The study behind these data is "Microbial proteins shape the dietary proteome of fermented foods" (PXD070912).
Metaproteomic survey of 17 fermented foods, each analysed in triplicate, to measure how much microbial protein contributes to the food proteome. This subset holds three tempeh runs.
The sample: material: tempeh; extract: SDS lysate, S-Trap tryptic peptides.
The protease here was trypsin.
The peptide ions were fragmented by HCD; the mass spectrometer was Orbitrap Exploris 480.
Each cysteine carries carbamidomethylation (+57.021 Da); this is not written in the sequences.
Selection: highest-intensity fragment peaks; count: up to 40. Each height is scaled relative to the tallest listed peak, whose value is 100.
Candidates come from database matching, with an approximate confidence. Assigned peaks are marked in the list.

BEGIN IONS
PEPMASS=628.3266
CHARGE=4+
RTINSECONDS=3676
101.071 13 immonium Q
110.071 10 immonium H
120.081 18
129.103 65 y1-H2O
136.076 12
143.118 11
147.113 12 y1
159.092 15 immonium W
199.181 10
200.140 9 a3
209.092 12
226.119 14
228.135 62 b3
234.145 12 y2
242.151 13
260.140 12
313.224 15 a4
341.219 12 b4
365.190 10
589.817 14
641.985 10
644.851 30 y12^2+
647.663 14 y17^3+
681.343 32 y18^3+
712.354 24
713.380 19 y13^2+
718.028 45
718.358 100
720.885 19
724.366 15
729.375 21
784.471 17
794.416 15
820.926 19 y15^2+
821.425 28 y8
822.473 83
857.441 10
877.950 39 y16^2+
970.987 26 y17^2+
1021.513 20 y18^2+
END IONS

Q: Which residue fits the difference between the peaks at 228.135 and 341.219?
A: A residue mass of 113.084, that of leucine or isoleucine (L/I), matches the observed gap of 113.084.

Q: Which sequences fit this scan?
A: GGLIQTWNSQHPELKCAGVTVSK (confident)